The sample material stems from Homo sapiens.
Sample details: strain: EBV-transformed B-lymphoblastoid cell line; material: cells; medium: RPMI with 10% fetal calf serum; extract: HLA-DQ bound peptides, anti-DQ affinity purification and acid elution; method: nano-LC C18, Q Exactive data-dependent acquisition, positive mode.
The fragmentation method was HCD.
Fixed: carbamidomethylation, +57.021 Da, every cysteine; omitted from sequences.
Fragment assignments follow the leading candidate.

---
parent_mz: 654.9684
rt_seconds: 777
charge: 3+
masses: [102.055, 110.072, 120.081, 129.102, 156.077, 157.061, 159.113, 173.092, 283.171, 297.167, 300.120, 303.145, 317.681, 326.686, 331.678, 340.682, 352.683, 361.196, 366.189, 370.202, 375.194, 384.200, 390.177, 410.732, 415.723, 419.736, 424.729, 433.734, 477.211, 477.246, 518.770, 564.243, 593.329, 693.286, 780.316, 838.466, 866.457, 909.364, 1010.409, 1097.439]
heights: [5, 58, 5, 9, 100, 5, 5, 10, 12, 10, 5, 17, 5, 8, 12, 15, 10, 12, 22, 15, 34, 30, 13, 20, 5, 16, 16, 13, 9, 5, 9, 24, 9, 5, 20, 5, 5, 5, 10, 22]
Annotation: 102.06 [Imm-E], 110.07 [Imm-H], 120.08 [Imm-F], 156.08 [y1], 297.17 [b6 2+], 303.15 [y2], 331.68 [b7-H2O 2+], 340.68 [b7 2+], 375.19 [b8-H2O 2+], 384.20 [b8 2+], 390.18 [y3], 424.73 [b9-H2O 2+], 433.73 [b9 2+], 477.21 [y4], 477.25 [b10 2+], 518.77 [b11-H2O 2+], 564.24 [y5], 593.33 [b6], 693.29 [y6], 780.32 [y7], 838.47 [a9], 866.46 [b9], 909.36 [y8], 1010.41 [y9], 1097.44 [y10]
Possible identities:
* GKRGGHSSVSTESESSSFH - 0.99
Elemental formula: C79H123N27O32
Theoretical neutral mass: 1961.8827 Da
Backbone bonds with an ion: 13 of 18
Species: Homo sapiens
Measured neutral mass: 1961.883 Da
Order not fixed by the main ion series: G1-H6